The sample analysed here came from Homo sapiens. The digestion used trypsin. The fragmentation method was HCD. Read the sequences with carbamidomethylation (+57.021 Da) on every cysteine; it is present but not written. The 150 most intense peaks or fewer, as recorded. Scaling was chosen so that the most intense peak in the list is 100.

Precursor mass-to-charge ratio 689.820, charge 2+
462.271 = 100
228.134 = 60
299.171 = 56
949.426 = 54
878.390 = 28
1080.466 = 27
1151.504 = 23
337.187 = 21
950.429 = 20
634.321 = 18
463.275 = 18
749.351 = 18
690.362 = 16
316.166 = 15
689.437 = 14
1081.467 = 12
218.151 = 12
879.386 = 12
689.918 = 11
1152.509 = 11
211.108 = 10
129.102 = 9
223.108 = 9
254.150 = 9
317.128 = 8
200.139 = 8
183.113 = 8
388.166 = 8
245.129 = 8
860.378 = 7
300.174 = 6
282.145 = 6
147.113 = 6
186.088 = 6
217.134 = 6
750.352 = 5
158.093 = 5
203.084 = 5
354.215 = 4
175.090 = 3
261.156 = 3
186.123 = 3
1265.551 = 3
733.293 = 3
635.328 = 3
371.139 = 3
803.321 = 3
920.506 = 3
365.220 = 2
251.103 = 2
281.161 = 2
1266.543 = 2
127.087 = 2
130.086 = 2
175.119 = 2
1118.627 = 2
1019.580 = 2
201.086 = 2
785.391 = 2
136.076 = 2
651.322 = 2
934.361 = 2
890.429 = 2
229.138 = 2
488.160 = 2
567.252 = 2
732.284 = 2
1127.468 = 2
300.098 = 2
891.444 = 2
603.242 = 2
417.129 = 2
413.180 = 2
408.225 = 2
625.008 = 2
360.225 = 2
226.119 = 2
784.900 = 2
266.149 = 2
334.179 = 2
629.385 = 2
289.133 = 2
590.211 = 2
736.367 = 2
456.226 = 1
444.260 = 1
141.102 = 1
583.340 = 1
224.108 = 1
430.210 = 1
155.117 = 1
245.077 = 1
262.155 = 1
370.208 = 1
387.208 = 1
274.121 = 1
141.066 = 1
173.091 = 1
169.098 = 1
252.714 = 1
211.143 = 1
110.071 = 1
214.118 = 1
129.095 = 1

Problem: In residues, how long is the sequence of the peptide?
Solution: 13 amino acid residues.

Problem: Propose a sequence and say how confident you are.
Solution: INAMAEDGDPFAK
Confidence: confident
Also possible: -

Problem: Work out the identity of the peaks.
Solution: 147.113: y1+, 218.151: y2+, 365.220: y3+, 462.271: y4+, 634.321: y6+, 749.351: y7+, 878.390: y8+, 949.426: y9+, 1080.466: y10+, 1151.504: y11+, 1265.551: y12+, 228.134: b2+, 299.171: b3+, 430.210: b4+, 129.102: y1-H2O+, 130.086: y1-NH3+, 444.260: y4-H2O+, 860.378: y8-H2O+, 567.252: y11-H2O++, 211.108: b2-NH3+, 281.161: b3-H2O+, 282.145: b3-NH3+, 413.180: b4-NH3+, 200.139: a2+, 158.093: internal NA-CO, 173.091: internal AE-CO, 175.090: internal AM-CO, 186.088: internal NA, 201.086: internal AE, 203.084: internal AM, 217.134: internal PF-CO, 245.077: internal ED, 245.129: internal PF, 274.121: internal AMA, 316.166: internal PFA, 317.128: internal NAM, 388.166: internal NAMA, 229.138: b2+ isotope, 300.174: b3+ isotope, 463.275: y4+ isotope, 635.328: y6+ isotope, 750.352: y7+ isotope, 879.386: y8+ isotope, 950.429: y9+ isotope, 1081.467: y10+ isotope, 1152.509: y11+ isotope, 1266.543: y12+ isotope

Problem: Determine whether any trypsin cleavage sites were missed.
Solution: Missed cleavages: none.

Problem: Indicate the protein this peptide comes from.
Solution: Fibroblast growth factor 8 (FGF8, P55075), residues 91 to 103.

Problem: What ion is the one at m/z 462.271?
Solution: The ion observed at m/z 462.271 is y4+. It represents the last 4 residues (PFAK), charge 1+.

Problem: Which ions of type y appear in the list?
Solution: y1, y2, y3, y4, y6, y7, y8, y9, y10, y11 and y12.